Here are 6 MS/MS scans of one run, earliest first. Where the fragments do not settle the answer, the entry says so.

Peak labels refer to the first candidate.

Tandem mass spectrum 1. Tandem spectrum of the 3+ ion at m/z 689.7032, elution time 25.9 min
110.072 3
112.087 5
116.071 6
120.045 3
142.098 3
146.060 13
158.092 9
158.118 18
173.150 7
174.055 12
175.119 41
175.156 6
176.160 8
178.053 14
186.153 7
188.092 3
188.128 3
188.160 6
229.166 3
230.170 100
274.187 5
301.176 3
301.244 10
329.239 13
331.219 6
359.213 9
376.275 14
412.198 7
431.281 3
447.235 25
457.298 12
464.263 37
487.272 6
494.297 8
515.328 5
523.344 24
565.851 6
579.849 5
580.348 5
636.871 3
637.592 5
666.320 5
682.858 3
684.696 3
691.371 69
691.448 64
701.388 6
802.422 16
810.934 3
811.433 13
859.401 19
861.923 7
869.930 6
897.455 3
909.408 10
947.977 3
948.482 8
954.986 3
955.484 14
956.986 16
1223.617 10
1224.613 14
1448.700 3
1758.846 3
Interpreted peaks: 230.170 is cleaved tag | 175.119 is y(1) | 464.263 is y(3) | 447.235 is y(3)-NH3 | 802.422 is b(11) 2+ | 329.239 is b(1) | 457.298 is b(2) | 909.408 is y(8) | 301.244 is a(1) | 158.092 is y(1)-NH3 | 701.388 is b(9) 2+ | 869.930 is y(13) 2+ | 515.328 is b(5) 2+ | 112.087 is imm(R-NH3) | 274.187 is y(2) | 580.348 is b(6) 2+ iso1 | 579.849 is b(6) 2+ | 666.320 is y(5) | 897.455 is b(12) 2+ | 636.871 is b(8) 2+
Proposed sequence: (+229.16)-VQTK(+229.16)NEGGESDW(+3.99)VR [very likely, 90%]
Molecular formula: C82[13C]8H145N23[15N]2O30
Calculated monoisotopic mass: 2066.0798 Da
Precursor error: +3.8 ppm
Order not fixed by the main ion series: T3-N5, S10-D11

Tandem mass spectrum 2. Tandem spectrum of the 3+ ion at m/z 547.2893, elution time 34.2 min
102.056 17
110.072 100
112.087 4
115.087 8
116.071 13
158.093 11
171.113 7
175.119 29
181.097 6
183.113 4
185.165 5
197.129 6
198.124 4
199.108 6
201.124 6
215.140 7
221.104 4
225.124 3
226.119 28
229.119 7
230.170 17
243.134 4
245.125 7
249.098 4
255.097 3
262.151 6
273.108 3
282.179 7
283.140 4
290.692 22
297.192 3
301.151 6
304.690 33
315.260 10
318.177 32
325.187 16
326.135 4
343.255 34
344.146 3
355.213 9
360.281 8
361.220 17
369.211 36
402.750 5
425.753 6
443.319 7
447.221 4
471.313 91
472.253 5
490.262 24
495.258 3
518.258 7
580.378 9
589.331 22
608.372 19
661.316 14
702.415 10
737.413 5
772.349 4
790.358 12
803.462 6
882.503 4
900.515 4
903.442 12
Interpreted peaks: 110.072 is imm(H) | 471.313 is b(2) | 369.211 is b(4) 2+ | 343.255 is b(1) | 304.690 is b(3) 2+ | 318.177 is y(2) | 175.119 is y(1) | 608.372 is b(3) | 102.056 is imm(E) | 230.170 is cleaved tag | 661.316 is y(5) | 790.358 is y(6) | 903.442 is y(7) | 158.093 is y(1)-NH3 | 315.260 is a(1) | 580.378 is a(3) | 443.319 is a(2) | 518.258 is y(4) | 215.140 is internal-EL-CO | 425.753 is b(5) 2+ | 301.151 is y(2)-NH3 | 737.413 is b(4) | 447.221 is y(3) | 772.349 is y(6)-H2O | 326.135 is internal-EE(+14.02)A-H2O | 112.087 is imm(R-NH3) | 243.134 is internal-EL | 225.124 is internal-EL-H2O | 344.146 is internal-EE(+14.02)A | 255.097 is internal-EE(+14.02)-H2O | 273.108 is internal-EE(+14.02)
Proposed sequence: (+229.16)-IQHELEE(+14.02)AEE(+14.02)R [toss-up, 45%]; else (+229.16)-LQHELEE(+14.02)AEE(+14.02)R [toss-up, 45%]

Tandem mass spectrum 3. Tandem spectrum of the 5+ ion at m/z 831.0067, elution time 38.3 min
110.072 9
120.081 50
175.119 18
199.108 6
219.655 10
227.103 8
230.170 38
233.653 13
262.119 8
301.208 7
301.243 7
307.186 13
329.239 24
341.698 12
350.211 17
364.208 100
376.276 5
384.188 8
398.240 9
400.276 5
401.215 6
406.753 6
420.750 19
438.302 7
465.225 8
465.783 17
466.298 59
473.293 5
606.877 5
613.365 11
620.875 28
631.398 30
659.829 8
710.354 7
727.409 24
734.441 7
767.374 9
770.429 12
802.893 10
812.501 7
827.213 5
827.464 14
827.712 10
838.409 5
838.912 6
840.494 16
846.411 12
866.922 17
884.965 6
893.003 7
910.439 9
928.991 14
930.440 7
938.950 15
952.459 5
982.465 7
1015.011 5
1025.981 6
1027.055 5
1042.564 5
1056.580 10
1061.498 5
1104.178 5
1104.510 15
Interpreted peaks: 364.208 is b(4) 2+ | 466.298 is b(2) | 120.081 is imm(F) | 230.170 is cleaved tag | 329.239 is b(1) | 727.409 is b(4) | 420.750 is b(5) 2+ | 175.119 is y(1) | 866.922 is y(16) 2+ | 840.494 is b(5) | 1104.510 is y(29) 3+ iso1 | 938.950 is y(18) 2+ | 307.186 is b(3) 2+ | 233.653 is b(2) 2+ | 846.411 is y(7) | 613.365 is b(3) | 802.893 is y(14) 2+ | 910.439 is y(17) 2+ | 767.374 is y(13) 2+ | 110.072 is imm(H) | 262.119 is internal-FN | 659.829 is y(11) 2+ | 227.103 is internal-PE | 384.188 is y(3)-NH3 | 982.465 is y(19) 2+ | 930.440 is y(18)-NH3 2+ | 812.501 is a(5) | 710.354 is y(12) 2+ | 301.243 is a(1) | 438.302 is a(2) | 401.215 is y(3) | 1025.981 is y(20) 2+ | 838.912 is y(15) 2+ iso1 | 884.965 is b(11) 2+ | 199.108 is internal-PE-CO | 1061.498 is y(21) 2+ | 838.409 is y(15) 2+ | 1104.178 is y(29) 3+ | 1015.011 is b(13) 2+ | 473.293 is internal-DK(+229.16)
Proposed sequence: (+229.16)-VHFNLPEDDK(+229.16)DMEASSGSGAANTSQTRPNSFPER picked at isotope +1 [near certain, 99%]
Molecular formula: C169[13C]8H275N49[15N]2O62S
Calculated monoisotopic mass: 4148.9863 Da
Order not fixed by the main ion series: P6-D11, M12-E13, S24-R27, P28-F31, P32-E33

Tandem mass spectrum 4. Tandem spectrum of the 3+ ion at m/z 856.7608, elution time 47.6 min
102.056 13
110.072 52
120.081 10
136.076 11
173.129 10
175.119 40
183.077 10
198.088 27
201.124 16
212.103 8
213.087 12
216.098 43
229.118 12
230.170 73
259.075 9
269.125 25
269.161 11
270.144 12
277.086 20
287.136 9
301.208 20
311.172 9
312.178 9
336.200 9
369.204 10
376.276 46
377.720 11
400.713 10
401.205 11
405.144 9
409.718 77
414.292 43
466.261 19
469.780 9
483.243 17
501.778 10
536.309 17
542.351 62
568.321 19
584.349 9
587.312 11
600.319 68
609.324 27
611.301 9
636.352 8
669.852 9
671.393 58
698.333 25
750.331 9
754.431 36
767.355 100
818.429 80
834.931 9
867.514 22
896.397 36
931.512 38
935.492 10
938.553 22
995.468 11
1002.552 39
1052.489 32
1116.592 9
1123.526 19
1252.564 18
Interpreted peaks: 767.355 is y(8) | 818.429 is b(5) | 230.170 is cleaved tag | 542.351 is b(3) | 671.393 is b(4) | 110.072 is imm(H) | 216.098 is internal-NT | 414.292 is b(2) | 175.119 is y(1) | 1002.552 is b(7) | 931.512 is b(6) | 754.431 is b(5)-CH4SO | 896.397 is y(9) | 1052.489 is y(11) | 198.088 is internal-NT-H2O | 698.333 is y(7) | 269.125 is internal-ANT-H2O | 938.553 is b(7)-CH4SO | 867.514 is b(6)-CH4SO | 301.208 is b(1) | 277.086 is internal-EM(+15.99) | 1123.526 is y(12) | 1252.564 is y(13) | 483.243 is y(5) | 201.124 is internal-TV | 102.056 is imm(E) | 229.118 is internal-VE | 401.205 is internal-TVEA | 995.468 is y(10) | 369.204 is y(3) | 173.129 is internal-TV-CO | 259.075 is internal-EM(+15.99)-H2O | 312.178 is y(2) | 1116.592 is b(8) | 750.331 is y(8)-NH3 | 405.144 is internal-QEM(+15.99) | 287.136 is internal-ANT | 611.301 is y(6)
Proposed sequence: (+229.16)-ALQEM(+15.99)LANTVEAGVES(-18.01)SQGGGHR [very likely, 85%]
Molecular formula: C103[13C]4H175N32[15N]O38S
Calculated monoisotopic mass: 2567.2601 Da
Precursor error: +0.2 ppm
Order not fixed by the main ion series: T9-V10

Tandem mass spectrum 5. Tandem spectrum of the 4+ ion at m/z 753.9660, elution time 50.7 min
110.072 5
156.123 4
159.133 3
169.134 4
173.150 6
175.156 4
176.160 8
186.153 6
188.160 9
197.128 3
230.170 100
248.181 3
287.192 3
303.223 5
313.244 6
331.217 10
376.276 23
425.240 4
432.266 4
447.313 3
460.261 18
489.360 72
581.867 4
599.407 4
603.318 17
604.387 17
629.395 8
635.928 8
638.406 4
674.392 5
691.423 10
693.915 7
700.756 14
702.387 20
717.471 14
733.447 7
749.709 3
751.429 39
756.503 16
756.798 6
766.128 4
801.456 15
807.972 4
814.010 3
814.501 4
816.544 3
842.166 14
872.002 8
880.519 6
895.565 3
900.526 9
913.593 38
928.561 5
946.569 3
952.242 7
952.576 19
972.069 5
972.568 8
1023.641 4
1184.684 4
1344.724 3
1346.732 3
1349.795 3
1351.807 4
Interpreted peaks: 230.170 is cleaved tag | 489.360 is y(2) | 751.429 is b(9) 2+ | 913.593 is y(6) | 376.276 is y(1) | 702.387 is b(4) | 460.261 is b(2) | 603.318 is b(3) | 604.387 is y(3) | 756.503 is y(9) 2+ | 801.456 is b(5) | 717.471 is y(4) | 842.166 is b(16) 3+ | 700.756 is b(12) 3+ | 331.217 is b(1) | 900.526 is b(6) | 872.002 is b(11) 2+ | 629.395 is b(7) 2+ | 635.928 is y(7) 2+ | 693.915 is b(8) 2+ | 674.392 is a(4) | 303.223 is a(1) | 432.266 is a(2) | 599.407 is internal-LQK(+229.16) | 807.972 is b(10) 2+ | 169.134 is internal-PV-CO | 425.240 is internal-PVLD | 766.128 is b(14) 3+ | 197.128 is internal-PV | 749.709 is precursor-NH3 4+ | 816.544 is y(5) | 814.010 is y(10) 2+
Proposed sequence: (+229.16)-TEE(+14.02)VVVK(+229.16)EDLQK(+229.16)PVLDLK(+229.16) [very likely, 85%]
Molecular formula: C126[13C]16H242N26[15N]4O39
Calculated monoisotopic mass: 3011.8294 Da
Precursor error: +1.8 ppm
Order not fixed by the main ion series: none

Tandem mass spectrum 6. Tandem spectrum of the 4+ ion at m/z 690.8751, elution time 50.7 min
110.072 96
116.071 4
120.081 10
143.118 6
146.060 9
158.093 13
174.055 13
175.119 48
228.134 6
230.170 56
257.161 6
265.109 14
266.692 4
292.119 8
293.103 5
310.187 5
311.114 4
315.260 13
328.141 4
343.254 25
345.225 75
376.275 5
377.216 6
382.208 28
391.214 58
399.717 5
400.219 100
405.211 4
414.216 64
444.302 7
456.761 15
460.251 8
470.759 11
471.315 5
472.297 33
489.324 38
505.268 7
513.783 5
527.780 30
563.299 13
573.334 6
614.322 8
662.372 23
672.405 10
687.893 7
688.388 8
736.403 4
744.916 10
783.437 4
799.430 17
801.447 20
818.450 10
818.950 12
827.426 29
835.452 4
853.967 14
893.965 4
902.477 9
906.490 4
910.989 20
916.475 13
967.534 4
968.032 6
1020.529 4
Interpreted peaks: 110.072 is imm(H) | 345.225 is y(3) | 414.216 is b(4) 2+ | 230.170 is cleaved tag | 175.119 is y(1) | 472.297 is b(2) | 527.780 is b(6) 2+ | 827.426 is b(4) | 343.254 is b(1) | 662.372 is a(3) | 910.989 is y(14) 2+ | 801.447 is y(7) | 799.430 is a(4) | 853.967 is y(13) 2+ | 563.299 is b(7) 2+ | 916.475 is y(8) | 158.093 is y(1)-NH3 | 315.260 is a(1) | 818.950 is y(12) 2+ iso1 | 470.759 is b(5) 2+ | 818.450 is y(12) 2+ | 120.081 is imm(F) | 672.405 is y(6) | 744.916 is y(11) 2+ | 902.477 is y(14)-NH3 2+ | 460.251 is y(4) | 688.388 is internal-NTK(+229.16)D | 444.302 is a(2) | 687.893 is y(10) 2+ | 968.032 is y(15) 2+ iso1 | 228.134 is internal-LN | 257.161 is y(2)-NH3 | 573.334 is y(5) | 783.437 is y(7)-H2O | 967.534 is y(15) 2+ | 736.403 is y(11)-NH3 2+ | 405.211 is b(4)-H2O 2+
Proposed sequence: (+229.16)-IEW(+31.99)HLNAFNTK(+229.16)DEVIDAVR [very likely, 90%]
Molecular formula: C118[13C]8H196N30[15N]2O37
Calculated monoisotopic mass: 2759.4648 Da
Precursor error: +2.3 ppm
Order not fixed by the main ion series: W3-H4, T10-K11, A17-V18

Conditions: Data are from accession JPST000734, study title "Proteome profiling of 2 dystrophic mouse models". Source species: Mus musculus. Recorded for this sample: strain: C57BL/6 background; material: tibialis anterior muscle; health: mixed: healthy and Duchenne muscular dystrophy models; time: 16 weeks of age; multiplexed genotypes: wild type, mdx, mdx52 (3 mice each); fraction: IEF fraction 66. Proteins were proteolysed with trypsin. Note that the data were acquired on Q Exactive with HCD fragmentation.